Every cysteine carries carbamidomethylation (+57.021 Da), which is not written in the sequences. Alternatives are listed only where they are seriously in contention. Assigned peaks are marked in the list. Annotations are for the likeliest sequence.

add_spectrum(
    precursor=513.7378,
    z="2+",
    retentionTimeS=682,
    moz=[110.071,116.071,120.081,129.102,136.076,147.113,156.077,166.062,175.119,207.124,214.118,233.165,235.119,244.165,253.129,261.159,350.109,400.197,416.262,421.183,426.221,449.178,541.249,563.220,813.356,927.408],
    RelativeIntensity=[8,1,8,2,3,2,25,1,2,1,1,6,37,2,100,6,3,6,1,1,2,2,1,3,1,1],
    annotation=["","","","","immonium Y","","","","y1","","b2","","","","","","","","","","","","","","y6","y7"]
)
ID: VNYDCTVR
Certainty: high, 90%
PTMs: only the fixed ones; Theoretical neutral mass: 1025.4600 Da; Error: +1.0 ppm; Backbone bonds with an ion: 3 of 7; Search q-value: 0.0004; Measured neutral mass: 1025.461 Da

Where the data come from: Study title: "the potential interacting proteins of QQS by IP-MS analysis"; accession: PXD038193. The sample under study is from Arabidopsis thaliana. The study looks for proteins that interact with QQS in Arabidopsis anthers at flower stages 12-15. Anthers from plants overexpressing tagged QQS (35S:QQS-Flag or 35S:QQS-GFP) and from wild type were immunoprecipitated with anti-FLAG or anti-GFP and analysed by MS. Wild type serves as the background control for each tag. The sample: material: anthers; time: flower stage 12-15; genotype: QQS overexpression (35S:QQS-GFP); extract: anti-GFP immunoprecipitation. Proteolysis was carried out with trypsin. These are HCD spectra acquired on LTQ.